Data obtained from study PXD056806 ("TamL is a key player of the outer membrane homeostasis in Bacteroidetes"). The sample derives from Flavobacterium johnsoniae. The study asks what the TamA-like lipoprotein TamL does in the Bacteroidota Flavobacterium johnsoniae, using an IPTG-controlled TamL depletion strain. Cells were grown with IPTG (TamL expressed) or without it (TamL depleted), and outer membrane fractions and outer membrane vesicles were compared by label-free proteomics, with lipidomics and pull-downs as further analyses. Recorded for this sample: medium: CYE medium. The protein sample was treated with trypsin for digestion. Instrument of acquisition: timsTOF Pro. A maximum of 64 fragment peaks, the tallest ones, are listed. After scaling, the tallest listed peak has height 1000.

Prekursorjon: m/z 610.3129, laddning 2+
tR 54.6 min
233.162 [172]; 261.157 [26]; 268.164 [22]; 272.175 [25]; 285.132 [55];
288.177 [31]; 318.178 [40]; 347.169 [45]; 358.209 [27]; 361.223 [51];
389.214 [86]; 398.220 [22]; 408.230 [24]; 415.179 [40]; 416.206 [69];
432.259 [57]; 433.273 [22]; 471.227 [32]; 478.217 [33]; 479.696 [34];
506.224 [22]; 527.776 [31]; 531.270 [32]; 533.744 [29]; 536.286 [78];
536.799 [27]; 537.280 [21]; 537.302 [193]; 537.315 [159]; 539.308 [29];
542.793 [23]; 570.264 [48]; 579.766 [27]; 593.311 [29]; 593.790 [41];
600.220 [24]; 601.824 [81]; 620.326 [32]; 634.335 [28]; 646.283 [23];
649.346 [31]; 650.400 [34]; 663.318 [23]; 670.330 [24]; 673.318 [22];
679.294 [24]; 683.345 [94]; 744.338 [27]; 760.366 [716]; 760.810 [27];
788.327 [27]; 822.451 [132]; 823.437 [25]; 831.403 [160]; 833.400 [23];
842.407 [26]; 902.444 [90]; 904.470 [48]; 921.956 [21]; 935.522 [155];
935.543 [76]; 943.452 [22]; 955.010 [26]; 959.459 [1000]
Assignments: y5 = 663.32 | y6 = 760.37 | y7 = 831.40 | y7^2 = 416.21 | y8 = 902.44 | y9 = 959.46 | b2 = 261.16 | b3 = 318.18 | b4 = 389.21 | y5-17 = 646.28 | y9-18^2 = 471.23 | y10-18^2 = 527.78 | a2 = 233.16 | a4 = 361.22
Candidate sequences:
#1 FIGAAPEMIDR | 99%
Intensity explained: 53% | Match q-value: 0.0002 | Precursor neutral mass: 1218.611 Da | Residues whose order the peaks leave open: F1-I2, E7-R11
Looks chimeric with: FHLDGIPPAPR [z=2] - b2 = 285.13 | b3 = 398.22 | y5 = 537.32 | b5 = 570.26 | y6 = 650.40 | y8 = 822.45